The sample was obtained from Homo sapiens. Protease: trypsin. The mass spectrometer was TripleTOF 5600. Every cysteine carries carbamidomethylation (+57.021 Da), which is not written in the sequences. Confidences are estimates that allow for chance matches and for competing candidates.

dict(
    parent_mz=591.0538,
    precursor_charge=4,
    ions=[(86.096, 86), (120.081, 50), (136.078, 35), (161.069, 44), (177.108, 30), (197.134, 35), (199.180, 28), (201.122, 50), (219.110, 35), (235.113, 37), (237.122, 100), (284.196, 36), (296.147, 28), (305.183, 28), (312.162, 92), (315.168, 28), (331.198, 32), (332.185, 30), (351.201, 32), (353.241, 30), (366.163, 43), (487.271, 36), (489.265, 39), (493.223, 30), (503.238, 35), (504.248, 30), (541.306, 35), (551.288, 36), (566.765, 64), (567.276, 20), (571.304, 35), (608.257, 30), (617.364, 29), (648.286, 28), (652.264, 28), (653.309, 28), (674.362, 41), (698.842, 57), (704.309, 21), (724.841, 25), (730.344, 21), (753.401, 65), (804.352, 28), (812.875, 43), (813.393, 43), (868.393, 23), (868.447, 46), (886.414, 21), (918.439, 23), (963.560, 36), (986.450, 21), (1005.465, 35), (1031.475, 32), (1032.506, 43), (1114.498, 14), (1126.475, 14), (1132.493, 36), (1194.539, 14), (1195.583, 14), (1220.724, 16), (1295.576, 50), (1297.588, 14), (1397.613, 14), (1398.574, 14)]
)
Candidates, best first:
* VALIGSPVDLTYTYDHLGDSPK, 90%
PTMs: none; Formula: C107H165N25O35; Monoisotopic mass: 2360.1900 Da; Precursor mass error: -1.6 ppm; Matched intensity: 26%; Bond coverage: 8 of 21; Taxon: Homo sapiens; Observed mass: 2360.186 Da; Order not fixed by the main ion series: V1-L3, I4-V8, D9-T11, Y14-D15, H16-L17, G18-D19, S20-K22
Peak annotations:
331.20 y3
503.24 y5
753.40 y7
1031.48 y9
566.77 y10^2
1295.58 y11
648.29 y11^2
812.88 y14^2
284.20 b3
1114.50 y10-18
804.35 y14-17^2
366.16 int TYT
86.10 imm. L/I
136.08 imm. Y